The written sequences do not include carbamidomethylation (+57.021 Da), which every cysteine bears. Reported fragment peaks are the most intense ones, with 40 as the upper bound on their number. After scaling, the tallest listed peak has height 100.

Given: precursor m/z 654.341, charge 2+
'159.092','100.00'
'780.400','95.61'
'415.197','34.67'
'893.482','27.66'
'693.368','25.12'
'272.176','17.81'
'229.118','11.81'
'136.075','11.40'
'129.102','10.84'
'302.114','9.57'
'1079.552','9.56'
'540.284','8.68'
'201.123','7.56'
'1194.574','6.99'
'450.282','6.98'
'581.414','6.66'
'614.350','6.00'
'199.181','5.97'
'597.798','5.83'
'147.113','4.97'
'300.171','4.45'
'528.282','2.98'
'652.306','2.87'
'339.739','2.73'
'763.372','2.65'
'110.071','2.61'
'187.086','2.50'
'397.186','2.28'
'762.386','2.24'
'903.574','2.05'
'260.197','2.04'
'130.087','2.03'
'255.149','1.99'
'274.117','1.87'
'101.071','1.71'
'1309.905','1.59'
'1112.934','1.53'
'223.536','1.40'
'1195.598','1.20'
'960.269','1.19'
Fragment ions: 147.113 -> y1 | 450.282 -> y3 | 693.368 -> y6 | 780.400 -> y7 | 893.482 -> y8 | 1079.552 -> y9 | 540.284 -> y9++ | 597.798 -> y10++ | 229.118 -> b2 | 415.197 -> b3 | 528.282 -> b4 | 129.102 -> y1-H2O | 130.087 -> y1-NH3 | 762.386 -> y7-H2O | 763.372 -> y7-NH3 | 397.186 -> b3-H2O | 201.123 -> a2 | 272.176 -> WL-CO internal | 274.117 -> DW-CO internal | 300.171 -> WL internal | 302.114 -> DW internal | 159.092 -> imm(W)
Likeliest peptide: IDWLSGADRFK, very strong, 99%
Modified residues: none; Protein's organism: Nitrososphaera viennensis; Order not fixed by the main ion series: G6-D8, R9-F10

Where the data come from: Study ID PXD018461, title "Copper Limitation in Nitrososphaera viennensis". Sample: Nitrososphaera viennensis EN76. The protease here was trypsin. The mass spectrometer used for acquisition was Q Exactive Plus. Note that fragments of known charge are reported as if singly charged.